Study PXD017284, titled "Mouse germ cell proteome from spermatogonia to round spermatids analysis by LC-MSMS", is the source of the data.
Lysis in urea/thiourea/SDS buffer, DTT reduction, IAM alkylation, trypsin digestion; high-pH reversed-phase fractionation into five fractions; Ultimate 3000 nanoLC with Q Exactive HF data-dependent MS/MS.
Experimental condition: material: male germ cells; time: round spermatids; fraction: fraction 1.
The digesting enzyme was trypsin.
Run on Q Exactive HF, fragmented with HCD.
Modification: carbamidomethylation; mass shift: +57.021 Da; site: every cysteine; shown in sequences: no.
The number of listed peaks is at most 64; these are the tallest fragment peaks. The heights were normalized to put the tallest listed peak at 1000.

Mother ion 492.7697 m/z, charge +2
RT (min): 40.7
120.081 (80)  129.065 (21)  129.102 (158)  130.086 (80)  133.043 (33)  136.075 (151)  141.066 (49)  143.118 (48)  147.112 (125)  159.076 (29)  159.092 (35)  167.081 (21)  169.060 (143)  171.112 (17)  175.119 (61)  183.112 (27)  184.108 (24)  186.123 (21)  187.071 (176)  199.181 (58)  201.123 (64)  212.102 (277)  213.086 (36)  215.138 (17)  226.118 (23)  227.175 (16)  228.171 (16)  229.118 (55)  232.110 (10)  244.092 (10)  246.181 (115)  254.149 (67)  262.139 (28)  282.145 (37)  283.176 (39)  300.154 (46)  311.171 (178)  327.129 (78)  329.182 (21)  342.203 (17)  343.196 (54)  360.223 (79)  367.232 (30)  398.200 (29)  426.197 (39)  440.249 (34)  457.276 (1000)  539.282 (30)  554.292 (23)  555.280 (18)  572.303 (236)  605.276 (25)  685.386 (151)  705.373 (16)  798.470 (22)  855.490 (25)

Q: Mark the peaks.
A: 147.112 (y1 +K), 246.181 (y2 +V), 360.223 (y3 +N), 457.276 (y4 +P), 572.303 (y5 +D), 685.386 (y6 +L), 343.196 (y6²⁺), 798.470 (y7 +L), 855.490 (y8 +G), 187.071 (b2 +EG), 300.154 (b3 +L), 129.102 (y1-H2O), 130.086 (y1-NH3), 228.171 (y2-H2O), 440.249 (y4-NH3), 554.292 (y5-H2O), 555.280 (y5-NH3), 169.060 (b2-H2O), 282.145 (b3-H2O), 159.076 (a2), 143.118 (internal-GL-CO), 171.112 (internal-GL), 184.108 (internal-PN-CO), 199.181 (internal-LL-CO), 201.123 (internal-LD-CO), 212.102 (internal-PN), 213.086 (internal-DP), 227.175 (internal-LL), 229.118 (internal-LD), 311.171 (internal-PNV), 327.129 (internal-DPN), 342.203 (internal-LLD), 426.197 (internal-DPNV)

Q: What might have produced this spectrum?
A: EGLLDPNVK (almost certain, 99%)

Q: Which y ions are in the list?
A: y1, y2, y3, y4, y5, y6, y7 and y8.

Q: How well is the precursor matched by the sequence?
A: Theoretical m/z 492.7717; mass error -4.0 ppm.

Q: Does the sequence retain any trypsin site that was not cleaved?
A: The peptide contains none.